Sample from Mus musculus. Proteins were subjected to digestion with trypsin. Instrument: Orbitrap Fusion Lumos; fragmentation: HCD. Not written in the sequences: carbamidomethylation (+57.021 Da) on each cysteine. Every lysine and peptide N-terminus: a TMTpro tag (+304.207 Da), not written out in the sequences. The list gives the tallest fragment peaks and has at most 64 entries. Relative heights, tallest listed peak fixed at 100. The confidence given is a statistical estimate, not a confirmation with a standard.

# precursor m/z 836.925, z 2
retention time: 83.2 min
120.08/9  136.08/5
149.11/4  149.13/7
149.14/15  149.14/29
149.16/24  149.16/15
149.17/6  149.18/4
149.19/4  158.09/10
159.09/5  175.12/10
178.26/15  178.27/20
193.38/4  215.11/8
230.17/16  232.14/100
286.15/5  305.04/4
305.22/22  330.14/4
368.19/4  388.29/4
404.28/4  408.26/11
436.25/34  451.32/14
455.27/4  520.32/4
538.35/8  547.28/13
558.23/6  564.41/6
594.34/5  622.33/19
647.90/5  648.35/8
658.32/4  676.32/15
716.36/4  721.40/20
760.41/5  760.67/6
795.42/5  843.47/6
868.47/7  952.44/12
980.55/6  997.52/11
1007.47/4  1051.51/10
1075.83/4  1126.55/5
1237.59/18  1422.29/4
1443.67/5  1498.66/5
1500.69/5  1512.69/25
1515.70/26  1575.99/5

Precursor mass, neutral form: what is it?
The neutral mass is 1671.835 Da, from (m/z − 1.00728) × 2.

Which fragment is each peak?
120.08  imm F
158.09  y1-NH3
159.09  imm W
175.12  y1
215.11  y2-NH3
232.14  y2
286.15  int(WV)
305.22  intact tag
330.14  y3-NH3
408.26  a1
436.25  b1
547.28  y5
594.34  a2
622.33  b2
658.32  y6-H2O
676.32  y6
721.40  b3
868.47  b4
952.44  y8
997.52  b5
1051.51  y9
1126.55  b6
1237.59  y10

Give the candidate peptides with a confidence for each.
MWVFEETVN(+0.98)GR - confident, 99%

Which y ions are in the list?
y1, y2, y5, y6, y8, y9 and y10.

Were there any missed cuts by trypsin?
Zero.

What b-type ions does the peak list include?
b1, b2, b3, b4, b5 and b6.